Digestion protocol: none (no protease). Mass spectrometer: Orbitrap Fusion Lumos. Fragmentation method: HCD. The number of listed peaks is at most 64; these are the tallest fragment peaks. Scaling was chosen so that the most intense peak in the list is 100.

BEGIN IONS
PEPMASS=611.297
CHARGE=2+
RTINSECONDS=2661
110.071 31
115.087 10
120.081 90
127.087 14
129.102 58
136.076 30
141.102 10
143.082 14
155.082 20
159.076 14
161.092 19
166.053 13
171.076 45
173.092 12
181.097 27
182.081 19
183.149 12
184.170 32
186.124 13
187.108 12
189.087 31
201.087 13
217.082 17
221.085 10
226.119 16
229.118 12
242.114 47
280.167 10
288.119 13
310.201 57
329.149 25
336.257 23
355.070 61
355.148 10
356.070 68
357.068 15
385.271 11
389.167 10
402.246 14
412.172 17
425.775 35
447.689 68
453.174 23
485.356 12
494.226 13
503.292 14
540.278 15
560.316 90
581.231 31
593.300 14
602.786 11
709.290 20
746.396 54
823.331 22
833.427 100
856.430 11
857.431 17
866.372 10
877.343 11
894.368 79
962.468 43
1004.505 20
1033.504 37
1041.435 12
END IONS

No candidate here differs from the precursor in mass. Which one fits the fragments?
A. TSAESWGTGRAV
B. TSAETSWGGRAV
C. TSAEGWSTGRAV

Option A. Counting the matched b and y ions gives 9 for A, 6 for B and 7 for C.

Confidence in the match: 0.99
Interpreted peaks: y4 (402.246), y5 (503.292), y6 (560.316), y7 (746.396), y8 (833.427), y9 (962.468), y10 (1033.504), b2 (189.087), b4 (389.167), b2-H2O (171.076), b3-H2O (242.114), a2 (161.092), precursor-NH3^2+ (602.786), internal SAE (288.119)
Likely also present: HDEAQQNAFY [z=2] - y1 (182.081), y2 (329.149), b4 (453.174), b5 (581.231), b6 (709.290), b7 (823.331), b8 (894.368), b9 (1041.435)